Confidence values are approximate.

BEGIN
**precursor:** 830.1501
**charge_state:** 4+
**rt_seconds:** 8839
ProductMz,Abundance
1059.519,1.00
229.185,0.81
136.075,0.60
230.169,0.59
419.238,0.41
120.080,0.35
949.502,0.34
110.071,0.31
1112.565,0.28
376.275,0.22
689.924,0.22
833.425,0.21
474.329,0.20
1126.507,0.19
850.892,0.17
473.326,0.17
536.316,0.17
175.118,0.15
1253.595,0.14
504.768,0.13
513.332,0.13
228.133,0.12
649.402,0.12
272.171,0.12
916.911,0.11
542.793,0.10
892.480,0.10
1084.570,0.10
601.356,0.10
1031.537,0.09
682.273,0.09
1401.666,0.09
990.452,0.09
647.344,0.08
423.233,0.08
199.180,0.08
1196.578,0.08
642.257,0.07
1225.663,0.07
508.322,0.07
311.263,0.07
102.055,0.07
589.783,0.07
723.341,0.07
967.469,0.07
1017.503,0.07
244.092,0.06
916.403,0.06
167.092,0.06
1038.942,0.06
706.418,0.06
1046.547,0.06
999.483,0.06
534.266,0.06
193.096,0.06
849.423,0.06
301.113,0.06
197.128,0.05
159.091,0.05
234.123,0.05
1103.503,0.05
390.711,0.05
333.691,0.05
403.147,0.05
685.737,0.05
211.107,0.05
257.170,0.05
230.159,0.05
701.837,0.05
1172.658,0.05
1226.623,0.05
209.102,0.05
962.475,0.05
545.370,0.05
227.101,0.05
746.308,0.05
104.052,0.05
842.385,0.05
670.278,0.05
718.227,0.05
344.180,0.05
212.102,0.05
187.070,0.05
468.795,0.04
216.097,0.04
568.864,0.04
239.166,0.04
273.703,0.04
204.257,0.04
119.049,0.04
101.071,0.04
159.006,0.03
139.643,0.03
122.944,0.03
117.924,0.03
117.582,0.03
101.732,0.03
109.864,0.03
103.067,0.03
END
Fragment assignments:
| m/z | ion |
|---|---|
| 175.12 | y1 |
| 272.17 | y2 |
| 419.24 | y3 |
| 534.27 | y4 |
| 647.34 | y5 |
| 833.43 | y6 |
| 962.48 | y7 |
| 1059.52 | y8 |
| 1196.58 | y9 |
| 1253.60 | y10 |
| 850.89 | y14^2 |
| 916.40 | y15^2 |
| 1103.50 | y18^2 |
| 536.32 | b5 |
| 649.40 | b6 |
| 706.42 | b7 |
| 892.48 | b9 |
| 949.50 | b10 |
| 1112.57 | b11 |
| 1225.66 | b12 |
| 589.78 | y9-H2O^2 |
| 842.39 | y14-NH3^2 |
| 199.18 | a2 |
| 508.32 | a5 |
| 1084.57 | a11 |
| 187.07 | internal GE |
| 209.10 | internal HA |
| 216.10 | internal NE-CO |
| 227.10 | internal PE |
| 228.13 | internal LN |
| 244.09 | internal NE |
| 301.11 | internal GNE |
| 423.23 | internal ITHA |
| 102.06 | imm E |
| 104.05 | imm M |
| 110.07 | imm H |
| 120.08 | imm F |
| 136.08 | imm Y |
| 159.09 | imm W |
| 916.91 | y15^2 M+1 |
Likeliest peptide: LITHALGGEGYLNFMGNEFGHPEWLDFPR, 0.99
Formula: C154H217N39O42S
Share of listed intensity explained: 53%
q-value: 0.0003
Protein's organism: Felis catus
Measured neutral mass: 3316.571 Da
Order taken from the database: L1-A5, G8-E9, N13-F14, G16-F19

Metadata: Organism of origin: Felis catus. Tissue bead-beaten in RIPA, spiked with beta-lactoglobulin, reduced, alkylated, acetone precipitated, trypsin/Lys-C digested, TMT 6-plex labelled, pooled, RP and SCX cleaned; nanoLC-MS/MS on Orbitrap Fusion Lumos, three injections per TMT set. Sample conditions: material: kidney medulla. Enzyme: trypsin. Spectrometer: Orbitrap Fusion Lumos.